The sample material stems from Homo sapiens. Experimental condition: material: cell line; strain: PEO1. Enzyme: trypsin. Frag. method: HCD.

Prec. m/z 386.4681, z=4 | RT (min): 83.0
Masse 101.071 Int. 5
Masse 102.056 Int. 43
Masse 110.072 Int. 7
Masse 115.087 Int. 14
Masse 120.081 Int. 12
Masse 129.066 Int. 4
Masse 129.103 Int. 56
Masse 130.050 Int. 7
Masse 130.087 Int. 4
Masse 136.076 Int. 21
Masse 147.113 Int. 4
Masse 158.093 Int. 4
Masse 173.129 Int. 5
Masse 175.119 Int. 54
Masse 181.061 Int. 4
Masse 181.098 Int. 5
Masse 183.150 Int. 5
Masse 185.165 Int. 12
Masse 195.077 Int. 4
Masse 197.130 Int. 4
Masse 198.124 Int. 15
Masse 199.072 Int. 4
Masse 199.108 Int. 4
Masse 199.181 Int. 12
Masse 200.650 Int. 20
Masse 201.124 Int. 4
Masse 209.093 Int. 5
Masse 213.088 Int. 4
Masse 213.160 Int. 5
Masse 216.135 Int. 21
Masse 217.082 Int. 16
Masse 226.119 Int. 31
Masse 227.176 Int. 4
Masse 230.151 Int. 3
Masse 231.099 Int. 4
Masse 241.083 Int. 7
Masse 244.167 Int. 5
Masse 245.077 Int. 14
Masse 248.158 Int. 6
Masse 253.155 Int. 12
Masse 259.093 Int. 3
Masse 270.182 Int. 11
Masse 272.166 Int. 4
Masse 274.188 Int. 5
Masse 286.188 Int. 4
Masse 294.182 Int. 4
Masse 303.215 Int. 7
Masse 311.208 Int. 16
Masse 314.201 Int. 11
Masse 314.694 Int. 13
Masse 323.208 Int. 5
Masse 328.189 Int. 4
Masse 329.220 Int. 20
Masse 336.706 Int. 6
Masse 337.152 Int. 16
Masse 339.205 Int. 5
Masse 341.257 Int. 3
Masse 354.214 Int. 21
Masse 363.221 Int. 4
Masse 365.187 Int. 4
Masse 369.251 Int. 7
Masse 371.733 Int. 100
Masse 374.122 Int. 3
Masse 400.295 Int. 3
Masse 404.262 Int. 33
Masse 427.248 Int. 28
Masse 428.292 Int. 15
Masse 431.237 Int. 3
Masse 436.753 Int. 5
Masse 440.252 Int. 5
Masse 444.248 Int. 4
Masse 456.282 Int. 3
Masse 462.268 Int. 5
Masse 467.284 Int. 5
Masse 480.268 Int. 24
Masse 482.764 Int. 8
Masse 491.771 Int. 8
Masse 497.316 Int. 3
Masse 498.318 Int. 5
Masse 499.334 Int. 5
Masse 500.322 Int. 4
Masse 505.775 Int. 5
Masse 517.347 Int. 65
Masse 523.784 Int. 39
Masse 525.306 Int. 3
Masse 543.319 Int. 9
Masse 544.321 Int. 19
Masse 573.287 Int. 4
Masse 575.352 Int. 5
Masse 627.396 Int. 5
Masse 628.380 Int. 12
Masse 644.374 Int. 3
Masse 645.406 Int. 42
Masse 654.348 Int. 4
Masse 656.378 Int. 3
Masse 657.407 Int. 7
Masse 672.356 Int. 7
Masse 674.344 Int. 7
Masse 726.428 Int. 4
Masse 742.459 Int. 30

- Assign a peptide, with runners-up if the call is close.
  * SKLVDEEPQLTKR 98%

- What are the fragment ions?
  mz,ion
101.071,immonium Q
102.056,immonium E
158.093,y1-NH3+
175.119,y1+
185.165,LV-CO internal
198.124,b2-H2O+
199.108,b2-NH3+
213.160,LV internal
216.135,b2+
217.082,DE-CO internal
226.119,PQ internal
230.151,TK internal
231.099,EE-CO internal
241.083,EE-H2O internal
245.077,DE internal
248.158,y6+++
259.093,EE internal
286.188,y2-NH3+
303.215,y2+
311.208,b3-H2O+
314.201,y5-H2O++
314.694,y5-NH3++
323.208,y5++
328.189,LVD internal
329.220,b3+
339.205,PQL internal
341.257,KLV internal
363.221,y6-NH3++
371.733,y6++
374.122,DEE internal
400.295,a4+
404.262,y3+
427.248,y7-H2O++
428.292,b4+
440.252,PQLT internal
456.282,KLVD internal
491.771,y8-H2O++
499.334,y4-H2O+
500.322,y4-NH3+
517.347,y4+
525.306,b5-H2O+
543.319,b5+
627.396,y5-H2O+
628.380,y5-NH3+
645.406,y5+
654.348,b6-H2O+
672.356,b6+
742.459,y6+

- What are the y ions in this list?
  y1, y2, y3, y4, y5 and y6.

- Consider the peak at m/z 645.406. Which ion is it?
  m/z 645.406 represents y5+, namely the last 5 residues (QLTKR), charge 1+.